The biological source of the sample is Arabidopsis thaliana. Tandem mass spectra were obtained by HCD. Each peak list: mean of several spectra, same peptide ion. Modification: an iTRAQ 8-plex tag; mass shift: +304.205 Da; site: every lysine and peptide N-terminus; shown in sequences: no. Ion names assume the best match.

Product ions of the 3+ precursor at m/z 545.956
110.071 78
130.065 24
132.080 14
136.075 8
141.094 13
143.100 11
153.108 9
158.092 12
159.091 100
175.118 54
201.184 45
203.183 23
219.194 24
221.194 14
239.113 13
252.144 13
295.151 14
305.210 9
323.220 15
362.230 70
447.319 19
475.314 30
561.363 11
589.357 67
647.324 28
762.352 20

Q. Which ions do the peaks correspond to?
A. 175.118 [y1 +R]; 647.324 [y5]; 762.352 [y6 +D]; 362.230 [b1 +G]; 475.314 [b2 +L]; 589.357 [b3 +N]; 158.092 [y1-NH3]; 295.151 [y2-NH3]; 447.319 [a2]; 561.363 [a3]; 239.113 [int(TH)]; 110.071 [immonium H]; 159.091 [immonium W]; 305.210 [tag ion]

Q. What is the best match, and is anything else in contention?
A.
  GLNVWDSFTHR	confident

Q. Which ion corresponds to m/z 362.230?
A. m/z 362.230 is b1: the first residue (G), charge 1+.

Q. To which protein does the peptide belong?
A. Myrosinase 1 (TGG1, P37702), residues 65 to 75.

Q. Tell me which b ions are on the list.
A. b1, b2 and b3.